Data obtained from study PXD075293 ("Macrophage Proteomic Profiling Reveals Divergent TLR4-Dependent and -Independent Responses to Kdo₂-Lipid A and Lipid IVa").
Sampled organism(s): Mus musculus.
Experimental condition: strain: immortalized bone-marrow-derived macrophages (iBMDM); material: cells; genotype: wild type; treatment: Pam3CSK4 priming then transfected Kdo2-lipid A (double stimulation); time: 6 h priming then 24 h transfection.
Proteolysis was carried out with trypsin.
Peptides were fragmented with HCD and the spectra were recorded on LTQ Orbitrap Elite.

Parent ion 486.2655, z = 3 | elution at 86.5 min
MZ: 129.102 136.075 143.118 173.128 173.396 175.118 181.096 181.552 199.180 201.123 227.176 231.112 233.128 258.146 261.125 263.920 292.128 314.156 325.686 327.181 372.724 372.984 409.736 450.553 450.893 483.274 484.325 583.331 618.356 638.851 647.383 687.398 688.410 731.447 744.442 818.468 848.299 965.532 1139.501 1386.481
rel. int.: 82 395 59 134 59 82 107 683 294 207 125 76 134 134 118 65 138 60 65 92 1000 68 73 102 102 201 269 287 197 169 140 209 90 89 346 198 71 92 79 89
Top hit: YQSLFSLSDLKR
Confidence in the match: very high, 99%
Theoretical neutral mass: 1455.7722 Da
Error: +1.7 ppm
Cleavages seen: 6 of 11
Source protein: Ribosomal oxygenase 2 (Riox2, Q8CD15)
Protein positions: 77-88
Precursor neutral mass: 1455.775 Da
Termini: one end was not made by the enzyme
Order not fixed by the main ion series: Y1-Q2, S3-L4, S8-K11
Assignments:
136.075	imm(Y)
583.331	y10^2+
483.274	y8^2+
818.468	y7
618.356	y5
638.851	y11-17^2+
292.128	b2
965.532	y8
731.447	y6
175.118	y1
409.736	y7^2+